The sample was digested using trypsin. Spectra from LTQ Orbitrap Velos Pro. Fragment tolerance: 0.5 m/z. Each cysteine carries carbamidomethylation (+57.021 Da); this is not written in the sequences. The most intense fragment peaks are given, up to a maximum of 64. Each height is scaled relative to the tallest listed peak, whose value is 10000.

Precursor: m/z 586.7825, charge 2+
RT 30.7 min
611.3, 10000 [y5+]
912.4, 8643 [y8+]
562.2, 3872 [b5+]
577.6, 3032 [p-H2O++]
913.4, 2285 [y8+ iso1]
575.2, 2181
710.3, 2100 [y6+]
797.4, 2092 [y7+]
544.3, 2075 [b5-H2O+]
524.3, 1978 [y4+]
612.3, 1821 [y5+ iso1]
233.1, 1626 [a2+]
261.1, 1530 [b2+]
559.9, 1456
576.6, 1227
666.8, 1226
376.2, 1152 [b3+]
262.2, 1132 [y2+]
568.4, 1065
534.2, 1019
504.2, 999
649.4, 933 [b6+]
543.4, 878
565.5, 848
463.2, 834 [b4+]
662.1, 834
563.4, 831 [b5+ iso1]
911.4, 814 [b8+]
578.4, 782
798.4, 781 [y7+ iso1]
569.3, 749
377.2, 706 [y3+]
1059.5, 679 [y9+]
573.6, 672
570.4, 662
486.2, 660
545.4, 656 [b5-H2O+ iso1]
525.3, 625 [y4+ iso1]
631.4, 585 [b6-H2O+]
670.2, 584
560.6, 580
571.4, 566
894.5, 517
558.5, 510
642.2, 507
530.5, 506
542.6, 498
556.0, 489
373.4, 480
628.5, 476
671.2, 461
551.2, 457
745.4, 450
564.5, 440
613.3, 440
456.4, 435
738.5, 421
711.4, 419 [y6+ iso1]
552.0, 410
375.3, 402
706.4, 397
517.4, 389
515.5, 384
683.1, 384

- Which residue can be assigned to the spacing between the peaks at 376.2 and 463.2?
  The interval measures 87.0 and matches serine (S), residue mass 87.0.

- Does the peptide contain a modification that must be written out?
  No, none.

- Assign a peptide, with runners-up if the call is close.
  IFDSVSFDSR - confident, 99%

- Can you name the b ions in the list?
  b2, b3, b4, b5, b6 and b8.